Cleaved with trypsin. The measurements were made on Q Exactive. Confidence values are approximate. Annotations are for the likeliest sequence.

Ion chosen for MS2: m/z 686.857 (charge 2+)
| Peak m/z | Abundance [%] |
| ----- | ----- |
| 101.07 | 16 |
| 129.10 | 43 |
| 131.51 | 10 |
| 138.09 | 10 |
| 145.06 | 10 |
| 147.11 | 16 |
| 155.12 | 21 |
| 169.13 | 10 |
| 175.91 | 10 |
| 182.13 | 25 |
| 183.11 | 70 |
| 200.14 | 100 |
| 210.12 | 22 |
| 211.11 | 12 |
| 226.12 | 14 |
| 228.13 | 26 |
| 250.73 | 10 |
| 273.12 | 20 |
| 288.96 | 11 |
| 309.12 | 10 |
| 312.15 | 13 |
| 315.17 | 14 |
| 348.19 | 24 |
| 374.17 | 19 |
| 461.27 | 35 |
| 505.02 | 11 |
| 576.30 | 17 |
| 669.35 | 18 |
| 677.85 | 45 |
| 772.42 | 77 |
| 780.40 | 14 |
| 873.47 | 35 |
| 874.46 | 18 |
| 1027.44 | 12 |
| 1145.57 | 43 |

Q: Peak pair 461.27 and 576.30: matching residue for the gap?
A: Subtraction gives 115.03, which matches the residue mass of aspartate (D) (115.03).

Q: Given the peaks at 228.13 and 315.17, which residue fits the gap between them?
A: With a residue mass of 87.03, serine (S) matches the gap of 87.04.

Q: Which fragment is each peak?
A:
mz,ion
101.07,a1
129.10,y1-H2O
145.06,internal SG
147.11,y1
200.14,a2
210.12,b2-H2O
211.11,b2-NH3
228.13,b2
273.12,internal SGQ
312.15,internal PVD
315.17,b3
348.19,y3
374.17,internal SGQT
461.27,y4
576.30,y5
677.85,parent-H2O^2+
772.42,y7
873.47,y8
1145.57,y11

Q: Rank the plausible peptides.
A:
1. QVSGQTPVDLSNK (0.99)

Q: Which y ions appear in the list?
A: y1, y3, y4, y5, y7, y8 and y11.

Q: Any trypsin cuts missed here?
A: The peptide contains none.

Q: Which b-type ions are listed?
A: b2 and b3.

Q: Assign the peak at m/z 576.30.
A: The peak at m/z 576.30 is assigned to y5, which represents the last 5 residues (DLSNK), charge 1+.